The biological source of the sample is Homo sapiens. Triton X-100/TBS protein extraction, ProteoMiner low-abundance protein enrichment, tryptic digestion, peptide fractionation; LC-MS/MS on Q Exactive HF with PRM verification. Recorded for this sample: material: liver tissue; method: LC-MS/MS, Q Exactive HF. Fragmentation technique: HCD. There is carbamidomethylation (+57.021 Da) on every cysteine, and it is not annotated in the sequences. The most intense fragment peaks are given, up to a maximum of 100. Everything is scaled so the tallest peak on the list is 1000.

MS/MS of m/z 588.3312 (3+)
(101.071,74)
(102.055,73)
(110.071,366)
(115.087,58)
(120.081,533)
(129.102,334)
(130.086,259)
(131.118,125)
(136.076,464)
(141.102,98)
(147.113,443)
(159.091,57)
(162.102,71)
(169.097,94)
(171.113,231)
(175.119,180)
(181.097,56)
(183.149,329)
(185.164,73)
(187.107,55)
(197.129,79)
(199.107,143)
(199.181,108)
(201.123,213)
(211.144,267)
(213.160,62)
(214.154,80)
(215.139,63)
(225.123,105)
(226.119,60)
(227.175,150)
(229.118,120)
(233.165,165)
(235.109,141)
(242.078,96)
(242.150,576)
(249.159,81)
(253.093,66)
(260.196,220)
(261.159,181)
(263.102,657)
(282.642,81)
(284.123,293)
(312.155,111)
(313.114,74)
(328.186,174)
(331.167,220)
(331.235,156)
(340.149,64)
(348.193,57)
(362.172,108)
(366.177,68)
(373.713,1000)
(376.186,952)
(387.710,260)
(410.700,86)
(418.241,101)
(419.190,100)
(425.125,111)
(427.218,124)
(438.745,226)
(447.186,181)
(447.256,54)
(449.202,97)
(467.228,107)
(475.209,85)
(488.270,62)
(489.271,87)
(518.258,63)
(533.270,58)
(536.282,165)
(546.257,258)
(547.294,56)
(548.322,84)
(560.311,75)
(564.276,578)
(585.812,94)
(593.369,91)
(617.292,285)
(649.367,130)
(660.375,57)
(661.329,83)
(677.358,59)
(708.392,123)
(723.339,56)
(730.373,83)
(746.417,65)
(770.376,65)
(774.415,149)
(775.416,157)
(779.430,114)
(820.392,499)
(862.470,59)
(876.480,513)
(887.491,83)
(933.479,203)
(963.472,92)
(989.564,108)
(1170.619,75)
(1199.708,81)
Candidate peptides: {"PTLDHPIIPADYVAIK": 0.99}
Formula: C83H131N19O23; Theoretical neutral mass: 1761.9665 Da; Mass error: +3.0 ppm; Explained intensity: 42%; Bond coverage: 12 of 15; Source protein: Carbamoyl-phosphate synthase [ammonia], mitochondrial (CPS1, P31327); Protein positions: 1294-1309
Peak identities:
| m/z | ion |
|---|---|
| 110.071 | imm H |
| 129.102 | y1-H2O |
| 130.086 | y1-NH3 |
| 136.076 | imm Y |
| 147.113 | y1 |
| 171.113 | a2 |
| 181.097 | b2-H2O |
| 199.107 | b2 |
| 260.196 | y2 |
| 282.642 | b5²⁺ |
| 284.123 | int(PAD) |
| 331.167 | b6²⁺ |
| 331.235 | y3 |
| 366.177 | int(LDH) |
| 387.710 | b7²⁺ |
| 427.218 | b4 |
| 438.745 | y8²⁺ |
| 447.186 | int(PADY) |
| 449.202 | int(ADYV) |
| 467.228 | int(TLDH) |
| 536.282 | a5 |
| 546.257 | int(PADYV) |
| 564.276 | b5 |
| 585.812 | b11²⁺ |
| 593.369 | y5 |
| 617.292 | int(PADYVA) |
| 660.375 | y12-NH3²⁺ |
| 661.329 | b6 |
| 708.392 | y6 |
| 746.417 | a7 |
| 774.415 | b7 |
| 779.430 | y7 |
| 876.480 | y8 |
| 887.491 | b8 |
| 989.564 | y9 |
| 1170.619 | b11 |
| 1199.708 | y11 |